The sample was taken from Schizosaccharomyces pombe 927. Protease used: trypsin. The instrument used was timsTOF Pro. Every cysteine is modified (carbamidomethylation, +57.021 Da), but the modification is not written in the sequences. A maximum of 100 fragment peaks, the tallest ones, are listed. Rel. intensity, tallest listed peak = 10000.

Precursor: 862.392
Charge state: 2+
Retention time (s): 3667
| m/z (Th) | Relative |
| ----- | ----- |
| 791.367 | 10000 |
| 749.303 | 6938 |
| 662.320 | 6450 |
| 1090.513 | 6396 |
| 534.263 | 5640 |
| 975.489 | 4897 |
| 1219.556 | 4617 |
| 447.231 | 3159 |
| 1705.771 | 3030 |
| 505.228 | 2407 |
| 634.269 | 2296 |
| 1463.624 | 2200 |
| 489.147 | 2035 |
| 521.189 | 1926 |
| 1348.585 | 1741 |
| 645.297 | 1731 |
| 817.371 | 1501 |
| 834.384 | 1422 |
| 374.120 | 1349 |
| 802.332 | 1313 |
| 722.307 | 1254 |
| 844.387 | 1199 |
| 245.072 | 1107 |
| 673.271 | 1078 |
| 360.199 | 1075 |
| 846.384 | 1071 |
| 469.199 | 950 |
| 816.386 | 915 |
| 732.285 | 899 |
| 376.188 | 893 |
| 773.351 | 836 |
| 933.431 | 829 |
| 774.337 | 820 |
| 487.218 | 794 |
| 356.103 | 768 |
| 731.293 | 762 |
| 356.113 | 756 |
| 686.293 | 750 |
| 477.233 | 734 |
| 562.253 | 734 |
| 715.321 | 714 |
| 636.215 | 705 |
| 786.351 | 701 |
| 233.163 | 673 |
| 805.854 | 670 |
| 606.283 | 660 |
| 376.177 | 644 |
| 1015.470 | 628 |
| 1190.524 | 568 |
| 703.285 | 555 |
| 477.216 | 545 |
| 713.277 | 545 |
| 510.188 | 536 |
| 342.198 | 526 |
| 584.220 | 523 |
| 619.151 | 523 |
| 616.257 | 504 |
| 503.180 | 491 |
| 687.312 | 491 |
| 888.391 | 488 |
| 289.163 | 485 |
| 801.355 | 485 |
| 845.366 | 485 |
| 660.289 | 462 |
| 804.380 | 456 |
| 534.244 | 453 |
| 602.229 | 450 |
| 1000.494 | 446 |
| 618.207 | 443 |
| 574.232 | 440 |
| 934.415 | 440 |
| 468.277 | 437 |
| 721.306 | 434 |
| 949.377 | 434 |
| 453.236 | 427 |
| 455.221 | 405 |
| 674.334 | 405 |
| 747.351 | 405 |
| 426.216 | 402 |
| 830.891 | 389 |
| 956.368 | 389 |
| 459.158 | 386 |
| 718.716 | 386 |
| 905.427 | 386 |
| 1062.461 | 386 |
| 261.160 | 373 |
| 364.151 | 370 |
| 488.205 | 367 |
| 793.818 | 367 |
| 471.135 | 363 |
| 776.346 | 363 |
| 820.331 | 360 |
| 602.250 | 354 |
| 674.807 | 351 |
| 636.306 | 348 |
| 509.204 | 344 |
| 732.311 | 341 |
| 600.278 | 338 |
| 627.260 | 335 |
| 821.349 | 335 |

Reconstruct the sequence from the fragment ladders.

The neutral mass calculated from the precursor m/z 862.392 and charge 2+ is 1722.769 Da.

Series: y; read from: C-terminus; start: water plus a proton (19.018):
y2 289.163: +270.145 = a mass that would fit N + R
y3 360.199: +71.036 = A
y4 447.231: +87.032 = S
y5 534.263: +87.032 = S
y6 662.320: +128.057 = Q
y7 791.367: +129.047 = E
y9 975.489: +184.122 = a mass that would fit A + L/I
y10 1090.513: +115.024 = D
y11 1219.556: +129.043 = E
y12 1348.585: +129.029 = E
y13 1463.624: +115.039 = D
Remainder from the last y ion to MH+: 260.15 = a mass that would fit F + L/I

We read the b series from the N-terminus, starting from a proton (1.007):
b2 261.160: +260.153 = a mass that would fit F + L/I
b3 376.188: +115.028 = D
b4 505.228: +129.040 = E
b5 634.269: +129.041 = E
b6 749.303: +115.034 = D
b8 933.431: +184.128 = a mass that would fit A + L/I
b9 1062.461: +129.030 = E
b10 1190.524: +128.063 = Q

These steps get as far as [260.153]DEED[184.128]EQSSA[270.145], leaving the gaps open.

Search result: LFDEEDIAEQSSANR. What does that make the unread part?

260.153 = LF (calculated 260.152)
184.128 = IA (calculated 184.121)
270.145 = NR (calculated 270.144)
Peptide mass: 1722.770 Da (calculated).

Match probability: 0.99
Ion assignments: y2 (289.163), y3 (360.199), y4 (447.231), y5 (534.263), y6 (662.320), y7 (791.367), y9 (975.489), y10 (1090.513), y11 (1219.556), y12 (1348.585), y12^2 (674.807), y13 (1463.624), y13^2 (732.311), y14^2 (805.854), b2 (261.160), b3 (376.188), b4 (505.228), b5 (634.269), b6 (749.303), b8 (933.431), b9 (1062.461), b10 (1190.524), y6-NH3 (645.297), y7-H2O (773.351), y7-NH3 (774.337), y8-NH3 (845.366), b4-H2O (487.218), b5-H2O (616.257), b6-H2O (731.293), b7-H2O (844.387), a2 (233.163), a4 (477.233), a6 (721.306), a8 (905.427), int. DEE (374.120), int. DEED (489.147), int. FDEE (521.189)